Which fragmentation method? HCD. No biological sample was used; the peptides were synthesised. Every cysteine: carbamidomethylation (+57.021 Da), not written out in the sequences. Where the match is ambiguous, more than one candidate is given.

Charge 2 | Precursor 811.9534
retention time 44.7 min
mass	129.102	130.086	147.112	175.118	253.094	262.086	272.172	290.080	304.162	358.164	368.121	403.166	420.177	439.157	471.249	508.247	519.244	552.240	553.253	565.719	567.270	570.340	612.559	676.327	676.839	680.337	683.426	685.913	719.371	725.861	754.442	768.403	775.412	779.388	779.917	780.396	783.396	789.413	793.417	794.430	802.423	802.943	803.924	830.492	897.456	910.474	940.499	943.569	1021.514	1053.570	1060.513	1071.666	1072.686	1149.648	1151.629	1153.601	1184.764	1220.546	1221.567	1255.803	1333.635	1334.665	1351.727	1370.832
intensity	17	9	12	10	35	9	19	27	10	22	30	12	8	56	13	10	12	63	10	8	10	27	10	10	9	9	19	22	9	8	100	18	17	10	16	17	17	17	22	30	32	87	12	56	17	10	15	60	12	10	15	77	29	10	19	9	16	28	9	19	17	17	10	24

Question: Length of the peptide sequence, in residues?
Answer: The peptide is 14 residues long.

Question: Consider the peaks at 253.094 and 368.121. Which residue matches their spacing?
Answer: A difference of 115.027 is observed; it matches aspartate (D), residue mass 115.027.

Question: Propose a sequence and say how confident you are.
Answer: DHDAIKLFIGQIPR
Confidence: very high

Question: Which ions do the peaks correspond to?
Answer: y1 (175.118), y2 (272.172), y5 (570.340), y6 (683.426), y7 (830.492), y8 (943.569), y9 (1071.666), y10 (1184.764), y11 (1255.803), y12 (1370.832), y12 2+ (685.913), y13 2+ (754.442), b2 (253.094), b3 (368.121), b4 (439.157), b5 (552.240), b6 (680.337), b7 (793.417), b8 (940.499), b9 (1053.570), b12 (1351.727), b7-H2O (775.412), prec-H2O 2+ (802.943)